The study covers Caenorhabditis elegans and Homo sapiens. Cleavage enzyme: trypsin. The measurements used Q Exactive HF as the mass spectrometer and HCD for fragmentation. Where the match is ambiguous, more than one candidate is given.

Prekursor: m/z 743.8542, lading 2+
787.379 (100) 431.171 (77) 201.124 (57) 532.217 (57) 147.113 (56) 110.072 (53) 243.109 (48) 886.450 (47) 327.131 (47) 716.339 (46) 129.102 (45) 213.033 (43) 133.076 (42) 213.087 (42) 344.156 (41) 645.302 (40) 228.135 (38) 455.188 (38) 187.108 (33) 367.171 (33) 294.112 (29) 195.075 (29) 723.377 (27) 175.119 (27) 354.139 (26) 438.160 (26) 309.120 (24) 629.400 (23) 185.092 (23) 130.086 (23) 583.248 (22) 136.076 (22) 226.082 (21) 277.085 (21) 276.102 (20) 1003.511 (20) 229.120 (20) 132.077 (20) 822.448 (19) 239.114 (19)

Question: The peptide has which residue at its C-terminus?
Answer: M = methionine.

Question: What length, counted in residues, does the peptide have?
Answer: It has 13 residues.

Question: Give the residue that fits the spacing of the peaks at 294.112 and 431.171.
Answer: Measured gap 137.059 versus residue mass 137.059: a match to histidine (H).

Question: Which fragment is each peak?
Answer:
ion	m/z
y2 +QM[+15.9949]	294.112
y3 +H	431.171
y4 +T	532.217
y5 +L	645.302
y6 +A	716.339
y7 +A	787.379
y8 +V	886.450
y2-H2O	276.102
y2-NH3	277.085
y3-CH4SO	367.171
y7-CH4SO	723.377
y8-CH4SO	822.448
b2-H2O	213.087
b3-H2O	327.131
b4-H2O	455.188
b5-H2O	583.248
int(QV)	228.135
int(TH)	239.114
int(NQ)	243.109
int(TNQ)	344.156
Imm-H	110.072

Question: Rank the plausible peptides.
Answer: ETNQQVAALTHQM[+15.9949] (confidence 99%)

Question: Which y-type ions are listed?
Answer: y2, y3, y4, y5, y6, y7 and y8.

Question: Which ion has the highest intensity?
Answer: m/z 787.379 is y7: the last 7 residues (AALTHQM), charge 1+.

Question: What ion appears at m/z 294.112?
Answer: m/z 294.112, ion y2, the last 2 residues (QM), charge 1+.

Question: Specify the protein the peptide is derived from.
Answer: Vitellogenin-1 (vit-1, P55155, Caenorhabditis elegans), residues 606 to 618 (not unique: other genes encoding it, 1).